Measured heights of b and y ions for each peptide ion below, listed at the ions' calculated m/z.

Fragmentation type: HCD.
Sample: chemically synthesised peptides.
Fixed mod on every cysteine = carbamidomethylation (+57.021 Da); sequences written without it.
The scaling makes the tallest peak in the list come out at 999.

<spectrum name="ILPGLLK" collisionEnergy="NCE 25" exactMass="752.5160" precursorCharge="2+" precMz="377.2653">
<x>147.113 227.175 260.197 264.181 373.281 381.250 430.302 527.355 640.439</x>
<rel>20 210 60 370 20 110 50 999 40</rel>
<ann>"y1" "b2" "y2" "y5 2+" "y3" "b4" "y4" "y5" "y6"</ann>
</spectrum>

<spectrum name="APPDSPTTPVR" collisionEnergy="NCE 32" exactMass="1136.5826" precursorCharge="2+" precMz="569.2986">
<x>169.097 175.119 266.150 335.698 371.240 381.177 468.209 472.288 485.254 533.780 573.336 670.388 757.420 872.447 969.500</x>
<rel>290 30 10 10 30 10 30 10 150 999 20 180 300 100 969</rel>
<ann>"b2" "y1" "b3" "y6 2+" "y3" "b4" "b5" "y4" "y9 2+" "y10 2+" "y5" "y6" "y7" "y8" "y9"</ann>
</spectrum>

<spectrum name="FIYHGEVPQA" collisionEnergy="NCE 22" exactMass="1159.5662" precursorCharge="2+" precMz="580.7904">
<x>218.114 315.166 414.235 472.237 536.267 561.282 747.346 846.414 900.421 943.467 1071.526</x>
<rel>40 539 30 150 280 20 60 999 30 70 20</rel>
<ann>"y2" "y3" "y4" "b8 2+" "b9 2+" "b4" "b6" "b7" "y8" "b8" "b9"</ann>
</spectrum>

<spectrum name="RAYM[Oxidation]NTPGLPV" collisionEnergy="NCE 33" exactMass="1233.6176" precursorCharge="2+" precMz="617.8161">
<x>215.139 377.171 482.297 538.244 652.287 753.335 844.423 907.409 1020.493</x>
<rel>999 40 20 10 20 80 20 160 360</rel>
<ann>"y2" "b6 2+" "y5" "b4" "b5" "b6" "y8" "b8" "b9"</ann>
</spectrum>

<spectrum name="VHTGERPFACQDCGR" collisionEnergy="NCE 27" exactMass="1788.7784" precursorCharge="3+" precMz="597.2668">
<x>237.135 338.182 392.171 698.298 699.815 726.809 777.333 845.862</x>
<rel>370 50 70 10 20 200 999 20</rel>
<ann>"b2" "b3" "y3" "y11 2+" "b12 2+" "y12 2+" "y13 2+" "y14 2+"</ann>
</spectrum>

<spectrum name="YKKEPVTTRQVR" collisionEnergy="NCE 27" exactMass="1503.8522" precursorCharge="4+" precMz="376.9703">
<x>175.119 275.155 279.677 292.166 319.526 323.682 330.201 373.216 380.725 402.246 405.239 420.261 430.259 447.937 478.785 543.307 549.303 607.354 646.356</x>
<rel>40 130 10 40 230 50 60 60 999 20 50 20 300 220 719 130 60 130 20</rel>
<ann>"y1" "b4 2+" "y4 2+" "b2" "y8 3+" "b5 2+" "y5 2+" "b6 2+" "y6 2+" "y3" "y10 3+" "b3" "y7 2+" "y11 3+" "y8 2+" "y9 2+" "b4" "y10 2+" "b5"</ann>
</spectrum>

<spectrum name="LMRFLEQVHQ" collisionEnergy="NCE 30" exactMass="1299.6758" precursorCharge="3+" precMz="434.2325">
<x>147.076 201.120 274.654 284.135 383.204 401.233 511.262 528.783 548.301 594.303 640.305 661.385 790.428 918.487 1017.555</x>
<rel>240 40 30 609 140 100 120 200 240 999 170 190 80 60 40</rel>
<ann>"y1" "b3 2+" "b4 2+" "y2" "y3" "b3" "y4" "y8 2+" "b4" "y9 2+" "y5" "b5" "b6" "b7" "b8"</ann>
</spectrum>

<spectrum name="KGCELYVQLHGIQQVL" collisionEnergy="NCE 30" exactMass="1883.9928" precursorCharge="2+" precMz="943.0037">
<x>132.102 186.124 231.170 346.154 359.229 475.197 487.287 588.281 614.811 643.322 699.864 751.344 763.893 794.452 827.922 850.413 877.456 907.536 978.471 1035.595 1091.555 1134.663 1228.614 1285.636 1297.726 1398.720 1410.810</x>
<rel>67 22 89 89 100 111 89 255 144 533 255 244 699 333 999 300 788 122 155 100 255 133 255 55 100 100 44</rel>
<ann>"y1" "b2" "y2" "b3" "y3" "b4" "y4" "b5" "b10 2+" "b11 2+" "b12 2+" "b6" "b13 2+" "y7" "b14 2+" "b7" "b15 2+" "y8" "b8" "y9" "b9" "y10" "b10" "b11" "y11" "b12" "y12"</ann>
</spectrum>

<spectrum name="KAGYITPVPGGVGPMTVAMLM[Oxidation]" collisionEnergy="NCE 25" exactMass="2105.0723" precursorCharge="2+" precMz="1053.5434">
<x>166.053 279.137 410.178 420.224 481.215 533.308 580.283 634.356 681.331 713.382 763.905 813.440 830.477 848.958 909.424 914.478 966.446 971.020 984.551 1041.573 1065.514 1122.536 1140.641 1197.663 1276.610 1425.756 1472.731</x>
<rel>234 609 343 47 359 265 78 375 47 31 94 172 999 827 62 609 172 453 31 31 16 31 219 62 437 16 47</rel>
<ann>"y1" "y2" "y3" "b4" "y4" "b5" "y5" "b6" "y6" "b15 2+" "b16 2+" "b17 2+" "b8" "b18 2+" "y8" "b19 2+" "y9" "b20 2+" "b10" "b11" "y10" "y11" "b12" "b13" "y13" "b15" "y15"</ann>
</spectrum>